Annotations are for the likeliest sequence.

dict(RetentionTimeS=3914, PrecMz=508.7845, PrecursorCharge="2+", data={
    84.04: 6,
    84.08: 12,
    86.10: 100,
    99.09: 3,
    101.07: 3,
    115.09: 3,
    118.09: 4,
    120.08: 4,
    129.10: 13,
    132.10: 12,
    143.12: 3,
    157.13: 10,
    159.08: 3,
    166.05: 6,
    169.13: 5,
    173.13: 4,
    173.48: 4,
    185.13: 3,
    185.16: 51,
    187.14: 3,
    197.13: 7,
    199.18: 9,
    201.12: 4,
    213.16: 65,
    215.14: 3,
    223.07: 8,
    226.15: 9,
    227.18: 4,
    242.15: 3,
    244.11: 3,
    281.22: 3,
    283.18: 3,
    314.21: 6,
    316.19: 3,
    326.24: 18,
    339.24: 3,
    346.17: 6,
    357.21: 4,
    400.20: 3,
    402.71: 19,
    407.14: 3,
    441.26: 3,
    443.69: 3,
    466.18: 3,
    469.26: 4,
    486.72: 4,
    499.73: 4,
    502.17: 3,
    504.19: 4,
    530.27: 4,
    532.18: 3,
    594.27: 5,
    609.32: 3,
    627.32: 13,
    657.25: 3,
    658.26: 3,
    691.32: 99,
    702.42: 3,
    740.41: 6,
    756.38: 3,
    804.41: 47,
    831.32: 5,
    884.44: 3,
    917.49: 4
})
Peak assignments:
166.05: y1 +M(ox)
223.07: y2 +G
466.18: y4 +GW
594.27: y5 +K
691.32: y6 +P
346.17: y6++
804.41: y7 +L
402.71: y7++
917.49: y8 +L
213.16: b2 +VL
326.24: b3 +L
159.08: y2-CH4SO
530.27: y5-CH4SO
627.32: y6-CH4SO
740.41: y7-CH4SO
185.16: a2
199.18: internal-LL-CO
226.15: internal-PK
227.18: internal-LL
244.11: internal-GW
283.18: internal-PKG
339.24: internal-LPK
469.26: internal-PKGW
84.08: imm(K-NH3)
86.10: imm(L/I)
Proposed sequence: VLLPKGWGM(ox)
Probability: 99%
Modifications: oxidation on M9 | Elemental formula: C48H77N11O11S | Precursor mass error: +1.9 ppm | Intensity explained: 75% | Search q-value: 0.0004 | Source protein: Ribonucleases P/MRP protein subunit POP1 (POP1, Q99575) | Position in protein: 620-628 | Order not shown by the fragments: G6-W7

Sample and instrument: Source species: Homo sapiens. The workflow contained no protease digestion step. Recorded with HCD fragmentation (instrument: Orbitrap Fusion).